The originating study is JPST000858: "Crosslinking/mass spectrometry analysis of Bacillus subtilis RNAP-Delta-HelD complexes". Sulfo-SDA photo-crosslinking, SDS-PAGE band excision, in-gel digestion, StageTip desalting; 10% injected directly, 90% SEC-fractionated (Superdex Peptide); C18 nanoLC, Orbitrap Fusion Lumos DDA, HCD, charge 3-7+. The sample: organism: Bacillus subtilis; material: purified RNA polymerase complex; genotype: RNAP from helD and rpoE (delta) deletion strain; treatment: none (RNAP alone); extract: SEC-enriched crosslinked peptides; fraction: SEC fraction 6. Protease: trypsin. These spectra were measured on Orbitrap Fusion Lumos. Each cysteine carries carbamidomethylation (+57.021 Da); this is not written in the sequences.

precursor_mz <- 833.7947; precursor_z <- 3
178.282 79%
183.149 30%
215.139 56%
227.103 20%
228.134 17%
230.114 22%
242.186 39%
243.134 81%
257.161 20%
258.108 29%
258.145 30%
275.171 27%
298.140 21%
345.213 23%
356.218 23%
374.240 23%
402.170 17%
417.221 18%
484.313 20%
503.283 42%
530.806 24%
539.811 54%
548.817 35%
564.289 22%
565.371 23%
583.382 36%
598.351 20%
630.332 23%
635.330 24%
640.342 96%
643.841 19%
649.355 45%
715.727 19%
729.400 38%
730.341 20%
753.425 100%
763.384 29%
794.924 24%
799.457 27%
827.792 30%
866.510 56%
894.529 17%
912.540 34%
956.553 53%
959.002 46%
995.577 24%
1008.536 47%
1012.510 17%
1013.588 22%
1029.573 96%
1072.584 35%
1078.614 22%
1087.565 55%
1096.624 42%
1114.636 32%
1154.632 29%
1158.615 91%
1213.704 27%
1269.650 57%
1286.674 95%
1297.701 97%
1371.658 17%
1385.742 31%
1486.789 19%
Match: ELLKVTDITTVQEYLLHEVQK (50%); alternatively ELLKVTDLTTVQEYLLHEVQK (50%)
Neutral mass: 2498.362 Da
Labelled peaks under the best match: 753.425 (y(6)), 640.342 (y(5)), 1029.573 (y(8)), 1286.674 (y(10)), 1158.615 (y(9)), 243.134 (b(2)), 1269.650 (y(10)-NH3), 866.510 (y(7)), 215.139 (a(2)), 1008.536 (y(17)++), 959.002 (y(16)++), 503.283 (y(4)), 1096.624 (b(10)-H2O), 242.186 (internal-LK), 583.382 (b(5)), 1072.584 (y(18)++), 548.817 (b(10)-H2O++), 912.540 (b(8)), 1114.636 (b(10)), 1385.742 (y(11)), 258.145 (y(2)-NH3), 827.792 (parent-H2O+++), 258.108 (internal-QE), 275.171 (y(2)), 1213.704 (b(11)), 799.457 (b(7)), 635.330 (y(10)-NH3++), 995.577 (b(9)-H2O), 565.371 (b(5)-H2O), 356.218 (b(3)), 374.240 (y(3)), 1013.588 (b(9)), 230.114 (internal-QE-CO), 257.161 (y(2)-H2O), 484.313 (b(4)), 598.351 (b(11)-H2O++), 643.841 (y(10)++), 1486.789 (y(12)), 228.134 (internal-VQ), 894.529 (b(8)-H2O)